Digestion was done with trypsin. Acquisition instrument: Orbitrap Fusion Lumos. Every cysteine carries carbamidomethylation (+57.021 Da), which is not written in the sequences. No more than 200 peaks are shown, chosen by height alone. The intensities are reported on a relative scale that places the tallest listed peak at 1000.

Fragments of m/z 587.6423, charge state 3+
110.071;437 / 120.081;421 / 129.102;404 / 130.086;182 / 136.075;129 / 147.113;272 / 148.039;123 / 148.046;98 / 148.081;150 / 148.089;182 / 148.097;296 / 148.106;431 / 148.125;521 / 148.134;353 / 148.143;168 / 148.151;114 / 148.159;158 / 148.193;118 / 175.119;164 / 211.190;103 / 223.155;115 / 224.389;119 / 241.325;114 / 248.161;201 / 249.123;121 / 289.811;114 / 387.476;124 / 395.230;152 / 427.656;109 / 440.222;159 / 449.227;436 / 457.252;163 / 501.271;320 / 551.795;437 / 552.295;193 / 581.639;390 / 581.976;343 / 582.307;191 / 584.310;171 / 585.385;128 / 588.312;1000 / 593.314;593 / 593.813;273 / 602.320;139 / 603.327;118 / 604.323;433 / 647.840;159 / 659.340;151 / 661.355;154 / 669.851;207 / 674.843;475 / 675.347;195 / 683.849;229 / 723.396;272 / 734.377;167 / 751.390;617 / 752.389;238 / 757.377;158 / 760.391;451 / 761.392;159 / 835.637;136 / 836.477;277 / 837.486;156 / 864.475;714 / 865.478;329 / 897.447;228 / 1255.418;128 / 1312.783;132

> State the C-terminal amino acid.
K = lysine.

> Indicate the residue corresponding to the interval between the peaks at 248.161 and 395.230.
A residue mass of 147.068, that of phenylalanine (F), matches the observed gap of 147.069.

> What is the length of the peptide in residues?
Residue count: 14.

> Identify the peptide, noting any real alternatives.
TRQAFFLHTTYFTK (0.99)

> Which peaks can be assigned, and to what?
110.071 (H immonium), 120.081 (F immonium), 129.102 (y1-H2O+), 130.086 (y1-NH3+), 136.075 (Y immonium), 147.113 (y1+), 248.161 (y2+), 249.123 (int(FT)), 395.230 (y3+), 440.222 (b4-NH3+), 449.227 (y7++), 457.252 (b4+), 501.271 (b8++), 551.795 (b9++), 552.295 (b9++ isotope), 581.639 (precursor-H2O+++), 581.976 (precursor-H2O+++ isotope), 582.307 (precursor-H2O+++ 2nd isotope), 593.314 (b10-H2O++), 593.813 (b10-H2O++ isotope), 602.320 (b10++), 604.323 (b5+), 659.340 (y5+), 674.843 (b11-H2O++), 675.347 (b11-H2O++ isotope), 683.849 (b11++), 723.396 (a6+), 751.390 (b6+), 752.389 (b6+ isotope), 757.377 (b12++), 760.391 (y6+), 761.392 (y6+ isotope), 836.477 (a7+), 837.486 (a7+ isotope), 864.475 (b7+), 865.478 (b7+ isotope), 897.447 (y7+)